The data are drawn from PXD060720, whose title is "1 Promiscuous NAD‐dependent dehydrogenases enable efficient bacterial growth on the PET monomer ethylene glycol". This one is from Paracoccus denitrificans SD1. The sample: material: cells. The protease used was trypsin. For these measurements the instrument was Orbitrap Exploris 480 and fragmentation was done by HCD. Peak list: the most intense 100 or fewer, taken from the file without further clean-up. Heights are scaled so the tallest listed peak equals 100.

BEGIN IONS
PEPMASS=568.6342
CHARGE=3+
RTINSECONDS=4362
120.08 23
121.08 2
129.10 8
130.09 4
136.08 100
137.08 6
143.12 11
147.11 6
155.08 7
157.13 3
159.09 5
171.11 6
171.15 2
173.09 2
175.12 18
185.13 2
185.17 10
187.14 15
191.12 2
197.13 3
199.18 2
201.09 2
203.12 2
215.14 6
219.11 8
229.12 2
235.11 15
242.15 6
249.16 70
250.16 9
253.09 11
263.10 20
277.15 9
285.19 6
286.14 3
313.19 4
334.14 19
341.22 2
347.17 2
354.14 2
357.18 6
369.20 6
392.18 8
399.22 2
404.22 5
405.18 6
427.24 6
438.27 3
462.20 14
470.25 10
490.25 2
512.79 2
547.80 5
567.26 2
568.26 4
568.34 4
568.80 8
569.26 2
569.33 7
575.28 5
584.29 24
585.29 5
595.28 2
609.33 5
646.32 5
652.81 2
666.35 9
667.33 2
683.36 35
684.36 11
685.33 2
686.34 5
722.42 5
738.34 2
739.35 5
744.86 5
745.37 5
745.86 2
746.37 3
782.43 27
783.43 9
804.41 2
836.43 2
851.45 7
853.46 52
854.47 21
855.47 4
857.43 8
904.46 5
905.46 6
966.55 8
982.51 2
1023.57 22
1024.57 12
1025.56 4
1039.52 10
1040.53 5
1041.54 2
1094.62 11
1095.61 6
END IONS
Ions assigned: 120.08 [F immonium], 121.08 [F immonium isotope], 136.08 [Y immonium], 137.08 [Y immonium isotope], 143.12 [int. GI-CO], 157.13 [int. IA-CO], 171.11 [int. GI], 175.12 [y1], 185.13 [int. IA], 191.12 [int. FA-CO], 219.11 [int. FA], 229.12 [int. ID], 235.11 [int. DF-CO], 242.15 [int. AGI], 249.16 [a2], 250.16 [a2 isotope], 263.10 [int. DF], 277.15 [b2], 313.19 [int. VVN], 334.14 [int. DFA], 341.22 [int. GIAV], 347.17 [int. FAAG], 369.20 [y3], 392.18 [b3], 405.18 [int. DFAA], 427.24 [y8++], 470.25 [y4], 547.80 [y11++], 584.29 [y5], 585.29 [y5 isotope], 683.36 [y6], 684.36 [y6 isotope], 738.34 [b7], 782.43 [y7], 783.43 [y7 isotope], 836.43 [y8-NH3], 853.46 [y8], 854.47 [y8 isotope], 855.47 [y8 2nd isotope], 904.46 [b9-H2O], 966.55 [y9], 1023.57 [y10], 1024.57 [y10 isotope], 1094.62 [y11], 1095.61 [y11 isotope]
Hits: {"YIDFAAGIAVVNTGHR": "99%"}
PTMs: none
Formula: C77H118N22O22
Calculated monoisotopic mass: 1702.8791 Da
From protein: 4-aminobutyrate aminotransferase apoenzyme (Pden_2338, A1B4I5)
Position in protein: 40-55
Organism: Paracoccus denitrificans
Precursor neutral mass: 1702.881 Da
Stretches of unproven order: Y1-I2, F4-A5, G14-H15